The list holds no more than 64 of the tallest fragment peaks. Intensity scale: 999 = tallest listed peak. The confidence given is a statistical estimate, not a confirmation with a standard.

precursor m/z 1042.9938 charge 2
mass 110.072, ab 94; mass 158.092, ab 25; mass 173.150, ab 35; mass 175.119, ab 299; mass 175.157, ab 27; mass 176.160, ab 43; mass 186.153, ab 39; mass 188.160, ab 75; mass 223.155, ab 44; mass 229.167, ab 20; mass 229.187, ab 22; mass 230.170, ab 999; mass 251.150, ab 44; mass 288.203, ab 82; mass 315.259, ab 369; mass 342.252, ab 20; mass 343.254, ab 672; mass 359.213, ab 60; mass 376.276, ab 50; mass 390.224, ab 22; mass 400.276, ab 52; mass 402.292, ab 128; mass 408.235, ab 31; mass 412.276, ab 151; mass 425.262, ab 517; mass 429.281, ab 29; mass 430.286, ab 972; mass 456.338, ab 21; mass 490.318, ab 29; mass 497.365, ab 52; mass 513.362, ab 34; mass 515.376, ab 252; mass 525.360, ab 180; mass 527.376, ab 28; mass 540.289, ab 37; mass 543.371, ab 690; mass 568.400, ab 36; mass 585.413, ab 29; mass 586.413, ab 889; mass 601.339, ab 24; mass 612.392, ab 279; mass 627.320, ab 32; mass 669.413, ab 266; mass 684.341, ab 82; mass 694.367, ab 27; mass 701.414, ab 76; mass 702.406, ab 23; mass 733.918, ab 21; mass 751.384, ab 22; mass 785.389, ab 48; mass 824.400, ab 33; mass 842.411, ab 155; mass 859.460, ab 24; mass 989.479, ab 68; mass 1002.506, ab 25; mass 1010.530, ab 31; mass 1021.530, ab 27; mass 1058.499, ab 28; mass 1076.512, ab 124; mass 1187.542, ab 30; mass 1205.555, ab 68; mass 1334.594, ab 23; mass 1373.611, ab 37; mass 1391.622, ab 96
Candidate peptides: {"[TMT6plex]-LSLC[Trioxidation]GEESFGTGSDHIR": "90%"}
PTMs: a TMT 6/10/11-plex tag on the N-terminus and trioxidation on C4; Molecular formula: C83[13C]4H138N23[15N]O33S; Theoretical neutral mass: 2083.9683 Da; Intensity explained: 73%; Bonds covered: 16 of 16; Protein: Phosphoglucomutase-1 (Pgm1, Q9D0F9); Measured neutral mass: 2083.973 Da; Residues whose order the peaks leave open: none
Peak identities:
- 110.072: H immonium
- 158.092: y1-NH3
- 175.119: y1
- 223.155: internal-HI-CO
- 230.170: cleaved tag
- 251.150: internal-HI
- 288.203: y2
- 315.259: a1
- 343.254: b1
- 402.292: a2
- 408.235: y3-NH3
- 412.276: b2-H2O
- 425.262: y3
- 430.286: b2
- 515.376: a3
- 525.360: b3-H2O
- 540.289: y4
- 543.371: b3
- 627.320: y5
- 684.341: y6
- 694.367: b4
- 751.384: b5
- 785.389: y7
- 824.400: y8-H2O
- 842.411: y8
- 989.479: y9
- 1058.499: y10-H2O
- 1076.512: y10
- 1187.542: y11-H2O
- 1205.555: y11
- 1334.594: y12
- 1373.611: y13-H2O
- 1391.622: y13

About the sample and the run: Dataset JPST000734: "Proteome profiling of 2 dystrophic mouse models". Sample source (organism): Mus musculus. Experimental condition: strain: C57BL/6 background; material: tibialis anterior muscle; health: mixed: healthy and Duchenne muscular dystrophy models; time: 16 weeks of age; multiplexed genotypes: wild type, mdx, mdx52 (3 mice each); fraction: IEF fraction 23. Digestion: trypsin. Note that the data were acquired on Q Exactive with HCD fragmentation.